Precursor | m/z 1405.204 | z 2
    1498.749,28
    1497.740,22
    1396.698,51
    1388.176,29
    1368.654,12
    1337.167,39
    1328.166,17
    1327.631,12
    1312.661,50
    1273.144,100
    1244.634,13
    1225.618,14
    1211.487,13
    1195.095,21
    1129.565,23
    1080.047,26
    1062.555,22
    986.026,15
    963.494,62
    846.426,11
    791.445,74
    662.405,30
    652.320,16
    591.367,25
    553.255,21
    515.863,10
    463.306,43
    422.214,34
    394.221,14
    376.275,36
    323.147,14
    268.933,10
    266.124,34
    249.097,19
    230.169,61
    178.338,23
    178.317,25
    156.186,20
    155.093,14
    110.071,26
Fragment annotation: 791.45 y5+, 963.49 y7+, 230.17 intact tag, 1396.70 prec-NH3++, 1312.66 y10+, 463.31 y2+, 376.28 y1+, 266.12 b2+, 422.21 b4+, 662.41 y4+, 1498.75 b12+ 13C, 110.07 immonium H, 591.37 y3+, 1062.56 y8+, 1497.74 b12+, 553.26 b5+, 249.10 b2-NH3+, 1328.17 y21-NH3++, 652.32 b6+, 1225.62 y9+, 394.22 a4+, 323.15 b3+
Rank 1: HQGVMVGMGQK(+229.16)DSYVGDEAQSK(+229.16)
Confidence: 0.99
Calculated mass: 2808.3940 Da | Explained intensity: 63% | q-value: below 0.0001 | Order not shown by the fragments: H1-Q2, G7-D12, G16-D17

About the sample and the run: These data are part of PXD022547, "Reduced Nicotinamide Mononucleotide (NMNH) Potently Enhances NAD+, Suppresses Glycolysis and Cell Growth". The material is from Homo sapiens. Experimental condition: material: cultured cells. Protease: trypsin. Instrument = Orbitrap Fusion Lumos; fragmentation = HCD.